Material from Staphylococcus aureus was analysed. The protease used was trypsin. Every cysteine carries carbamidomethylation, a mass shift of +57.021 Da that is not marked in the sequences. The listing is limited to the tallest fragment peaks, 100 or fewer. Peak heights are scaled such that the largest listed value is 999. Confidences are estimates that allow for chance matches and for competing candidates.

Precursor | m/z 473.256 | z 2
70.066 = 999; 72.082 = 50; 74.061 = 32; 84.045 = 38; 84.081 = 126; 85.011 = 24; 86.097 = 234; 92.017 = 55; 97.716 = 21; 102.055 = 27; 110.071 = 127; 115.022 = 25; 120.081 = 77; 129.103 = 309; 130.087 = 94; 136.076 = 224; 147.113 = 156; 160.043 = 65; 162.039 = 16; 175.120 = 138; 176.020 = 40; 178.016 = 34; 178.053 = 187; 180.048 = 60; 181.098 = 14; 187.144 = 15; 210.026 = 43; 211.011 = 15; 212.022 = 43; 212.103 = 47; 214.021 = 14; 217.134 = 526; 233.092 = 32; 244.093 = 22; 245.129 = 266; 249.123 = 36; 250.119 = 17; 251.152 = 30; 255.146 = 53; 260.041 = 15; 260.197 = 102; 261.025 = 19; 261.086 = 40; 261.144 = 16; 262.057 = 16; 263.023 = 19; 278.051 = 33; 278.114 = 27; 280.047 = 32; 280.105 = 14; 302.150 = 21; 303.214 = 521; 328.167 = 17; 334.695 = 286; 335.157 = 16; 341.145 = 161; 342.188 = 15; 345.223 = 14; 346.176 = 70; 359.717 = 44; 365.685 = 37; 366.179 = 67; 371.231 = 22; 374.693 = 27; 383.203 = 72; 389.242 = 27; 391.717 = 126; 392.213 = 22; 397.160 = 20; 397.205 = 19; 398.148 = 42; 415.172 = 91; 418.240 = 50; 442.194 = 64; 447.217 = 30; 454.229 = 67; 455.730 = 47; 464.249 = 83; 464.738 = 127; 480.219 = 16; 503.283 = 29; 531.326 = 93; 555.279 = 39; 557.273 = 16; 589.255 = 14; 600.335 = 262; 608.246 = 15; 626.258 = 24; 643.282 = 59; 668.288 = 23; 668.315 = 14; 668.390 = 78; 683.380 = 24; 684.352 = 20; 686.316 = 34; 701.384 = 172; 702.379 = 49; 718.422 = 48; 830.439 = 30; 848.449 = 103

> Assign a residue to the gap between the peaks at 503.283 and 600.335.
That is a gap of 97.052, so it matches proline (P) (residue mass 97.053).

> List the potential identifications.
1. PFTPNEIK: 99%

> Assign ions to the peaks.
70.07 (immonium P) | 74.06 (immonium T) | 84.05 (immonium E-H2O) | 84.08 (immonium K-NH3) | 86.10 (immonium L/I) | 102.06 (immonium E) | 120.08 (immonium F) | 129.10 (y(1)-H2O) | 130.09 (y(1)-NH3) | 147.11 (y(1)) | 212.10 (internal PN) | 217.13 (a(2)) | 244.09 (internal NE) | 245.13 (b(2)) | 249.12 (internal FT) | 260.20 (y(2)) | 328.17 (b(3)-H2O) | 341.15 (internal PNE) | 342.19 (y(6)-H2O++) | 346.18 (b(3)) | 371.23 (y(3)-H2O) | 389.24 (y(3)) | 442.19 (internal TPNE) | 454.23 (internal PNEI) | 464.25 (precursor-H2O++) | 464.74 (precursor-NH3++) | 503.28 (y(4)) | 557.27 (b(5)) | 600.34 (y(5)) | 683.38 (y(6)-H2O) | 684.35 (y(6)-NH3) | 686.32 (b(6)) | 701.38 (y(6)) | 830.44 (y(7)-H2O) | 848.45 (y(7))
Likely interfering peptide: YNHLDKR (2+, m/z 473.25): 175.12 (y(1)) | 278.11 (b(2)) | 303.21 (y(2)) | 415.17 (b(3)) | 418.24 (y(3)) | 531.33 (y(4)) | 643.28 (b(5))